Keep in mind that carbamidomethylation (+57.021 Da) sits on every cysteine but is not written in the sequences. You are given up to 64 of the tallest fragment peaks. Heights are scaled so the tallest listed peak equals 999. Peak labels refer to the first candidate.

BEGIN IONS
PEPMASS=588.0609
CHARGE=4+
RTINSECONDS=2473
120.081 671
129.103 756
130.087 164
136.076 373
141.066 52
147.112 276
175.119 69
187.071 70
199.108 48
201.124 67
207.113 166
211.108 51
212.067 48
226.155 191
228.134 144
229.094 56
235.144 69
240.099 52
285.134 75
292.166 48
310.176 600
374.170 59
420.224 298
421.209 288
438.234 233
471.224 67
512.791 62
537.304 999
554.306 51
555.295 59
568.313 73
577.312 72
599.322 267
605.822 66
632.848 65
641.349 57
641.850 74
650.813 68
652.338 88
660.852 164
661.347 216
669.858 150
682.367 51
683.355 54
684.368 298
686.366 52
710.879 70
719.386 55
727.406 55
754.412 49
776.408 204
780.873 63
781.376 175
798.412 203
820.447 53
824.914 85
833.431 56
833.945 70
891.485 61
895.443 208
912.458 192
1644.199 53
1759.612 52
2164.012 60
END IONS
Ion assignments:
* 147.112 = y1 +K
* 310.176 = y2 +Y
* 438.234 = y3 +Q
* 537.304 = y4 +V
* 684.368 = y5 +F
* 798.412 = y6 +N
* 912.458 = y7 +N
* 226.155 = b2 +KP
* 599.322 = b5 +PFE
* 727.406 = b6 +K
* 512.791 = b9^2+ +PSI
* 577.312 = b10^2+ +E
* 641.349 = b11^2+ +Q
* 669.858 = b12^2+ +G
* 719.386 = b13^2+ +V
* 776.408 = b14^2+ +N
* 833.431 = b15^2+ +N
* 129.103 = y1-H2O
* 130.087 = y1-NH3
* 292.166 = y2-H2O
* 420.224 = y3-H2O
* 421.209 = y3-NH3
* 211.108 = y3-NH3^2+
* 781.376 = y6-NH3
* 895.443 = y7-NH3
* 568.313 = b10-H2O^2+
* 660.852 = b12-H2O^2+
* 661.347 = b12-NH3^2+
* 710.879 = b13-NH3^2+
* 824.914 = b15-NH3^2+
* 201.124 = int SI
* 228.134 = int VQ
* 229.094 = int NN
* 374.170 = int PFE
* 471.224 = int PPFE
* 120.081 = Imm-F
* 136.076 = Imm-Y
* 641.850 = b11^2+ 13C
Candidate: KPPFEKPSIEQGVNNFVQYK
Match probability: 0.99
Chemical formula: C109H165N27O31
From protein: Histone acetyltransferase KAT2B (KAT2B, Q92831)
Residues: 213-232
Observed mass: 2348.214 Da

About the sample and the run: Taxon: Homo sapiens. Protein digestion was performed with trypsin. Fragmented using HCD.